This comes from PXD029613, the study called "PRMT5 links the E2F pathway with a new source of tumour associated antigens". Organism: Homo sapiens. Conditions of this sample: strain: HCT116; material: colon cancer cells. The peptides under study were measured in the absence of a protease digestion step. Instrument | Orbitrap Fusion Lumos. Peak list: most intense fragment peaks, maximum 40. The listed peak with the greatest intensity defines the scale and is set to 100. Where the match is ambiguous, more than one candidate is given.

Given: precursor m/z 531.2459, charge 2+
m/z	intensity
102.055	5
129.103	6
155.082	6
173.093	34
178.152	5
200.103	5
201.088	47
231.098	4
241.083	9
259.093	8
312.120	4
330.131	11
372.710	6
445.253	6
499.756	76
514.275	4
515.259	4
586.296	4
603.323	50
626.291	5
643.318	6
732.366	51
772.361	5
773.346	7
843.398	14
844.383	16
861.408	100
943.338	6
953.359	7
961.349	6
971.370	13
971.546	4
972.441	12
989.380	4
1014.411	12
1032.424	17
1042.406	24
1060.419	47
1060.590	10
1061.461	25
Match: AEEEASRAQA
Confidence in the match: 99%
Alternative assignments: none
Chemical formula: C41H68N14O19; Matched intensity: 58%; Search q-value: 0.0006; Taxon: Homo sapiens; Measured neutral mass: 1060.477 Da; Residues whose order the peaks leave open: A1-E2, A5-S6
Interpreted peaks: 861.408 is y8, 732.366 is y7, 603.323 is y6, 201.088 is b2, 173.093 is a2, 844.383 is b8, 843.398 is y8-H2O, 972.441 is b9, 330.131 is b3, 241.083 is internal-EE-H2O, 259.093 is internal-EE, 773.346 is b7, 445.253 is y4, 102.055 is E immonium, 200.103 is y2-H2O, 515.259 is y5-NH3, 514.275 is y5-H2O, 312.120 is b3-H2O, 586.296 is y6-NH3, 231.098 is internal-EE-CO